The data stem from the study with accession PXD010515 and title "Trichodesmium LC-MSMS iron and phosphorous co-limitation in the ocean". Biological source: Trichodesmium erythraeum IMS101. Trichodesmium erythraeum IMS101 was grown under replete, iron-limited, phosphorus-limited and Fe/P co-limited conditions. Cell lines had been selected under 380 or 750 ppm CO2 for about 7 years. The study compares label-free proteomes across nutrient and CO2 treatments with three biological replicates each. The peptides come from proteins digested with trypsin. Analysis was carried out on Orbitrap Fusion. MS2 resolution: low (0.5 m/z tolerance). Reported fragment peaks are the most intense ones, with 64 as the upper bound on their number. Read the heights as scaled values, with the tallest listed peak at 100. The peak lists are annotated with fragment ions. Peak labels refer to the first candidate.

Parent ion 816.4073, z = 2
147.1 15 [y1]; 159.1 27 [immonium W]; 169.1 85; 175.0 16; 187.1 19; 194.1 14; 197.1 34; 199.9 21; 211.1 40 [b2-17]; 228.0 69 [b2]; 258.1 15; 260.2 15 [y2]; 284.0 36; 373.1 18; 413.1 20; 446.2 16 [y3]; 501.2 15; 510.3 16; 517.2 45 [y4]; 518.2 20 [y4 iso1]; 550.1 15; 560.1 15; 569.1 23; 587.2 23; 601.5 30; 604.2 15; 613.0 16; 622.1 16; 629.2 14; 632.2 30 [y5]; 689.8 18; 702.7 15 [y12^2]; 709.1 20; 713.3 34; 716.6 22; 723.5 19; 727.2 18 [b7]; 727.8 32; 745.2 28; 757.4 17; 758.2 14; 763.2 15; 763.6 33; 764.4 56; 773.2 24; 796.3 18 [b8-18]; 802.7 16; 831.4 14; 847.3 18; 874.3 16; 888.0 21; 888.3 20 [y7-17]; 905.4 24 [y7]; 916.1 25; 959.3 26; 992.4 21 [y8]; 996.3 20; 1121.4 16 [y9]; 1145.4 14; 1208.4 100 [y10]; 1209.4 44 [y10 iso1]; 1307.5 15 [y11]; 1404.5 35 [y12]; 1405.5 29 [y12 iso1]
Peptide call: VQPVSESSWDAWIK (prob. 99%)
Formula: C75H110N18O23 | Calculated mass: 1630.7991 Da | Precursor error: +0.6 ppm | Backbone bonds with an ion: 11 of 13 | Protein match: Peptidase M61 (Tery_1038, Q117B4) | Species: Trichodesmium erythraeum | Stretches of unproven order: V1-Q2, S8-W9